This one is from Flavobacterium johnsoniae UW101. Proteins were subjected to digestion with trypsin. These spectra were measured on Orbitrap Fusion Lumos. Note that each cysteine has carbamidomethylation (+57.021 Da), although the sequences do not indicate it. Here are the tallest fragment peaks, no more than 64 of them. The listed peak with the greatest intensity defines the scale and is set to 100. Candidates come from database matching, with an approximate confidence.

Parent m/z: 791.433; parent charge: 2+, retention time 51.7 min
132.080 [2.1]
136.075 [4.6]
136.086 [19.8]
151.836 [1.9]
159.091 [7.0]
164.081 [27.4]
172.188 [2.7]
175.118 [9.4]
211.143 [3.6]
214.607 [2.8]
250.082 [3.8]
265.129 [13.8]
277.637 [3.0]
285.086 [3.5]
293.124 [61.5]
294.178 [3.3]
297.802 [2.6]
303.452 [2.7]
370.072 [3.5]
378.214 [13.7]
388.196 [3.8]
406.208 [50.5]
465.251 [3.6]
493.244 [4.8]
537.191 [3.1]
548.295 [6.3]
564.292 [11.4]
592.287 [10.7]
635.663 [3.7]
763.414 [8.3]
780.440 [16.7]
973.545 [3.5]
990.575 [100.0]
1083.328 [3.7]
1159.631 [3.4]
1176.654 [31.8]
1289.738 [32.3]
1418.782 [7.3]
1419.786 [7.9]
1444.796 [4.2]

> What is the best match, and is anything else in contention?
{"(+26.02)-HELWPIPTFFIR": "90%"}

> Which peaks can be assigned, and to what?
136.086 [a1] | 159.091 [Imm-W] | 164.081 [b1] | 175.118 [y1] | 211.143 [internal PI] | 265.129 [a2] | 293.124 [b2] | 378.214 [a3] | 388.196 [b3-H2O] | 406.208 [b3] | 493.244 [internal PTFF] | 564.292 [a4] | 592.287 [b4] | 763.414 [y6-NH3] | 780.440 [y6] | 973.545 [y8-NH3] | 990.575 [y8] | 1159.631 [y9-NH3] | 1176.654 [y9] | 1289.738 [y10] | 1418.782 [y11] | 1419.786 [y11 M+1]

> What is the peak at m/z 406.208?
At m/z 406.208 the ion is b3, which denotes the first 3 residues (HEL), charge 1+.

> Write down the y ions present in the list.
y1, y6, y8, y9, y10 and y11.

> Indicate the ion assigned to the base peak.
What appears at m/z 990.575 is y8, namely the last 8 residues (PIPTFFIR), charge 1+.

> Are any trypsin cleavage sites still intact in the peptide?
No missed cleavages.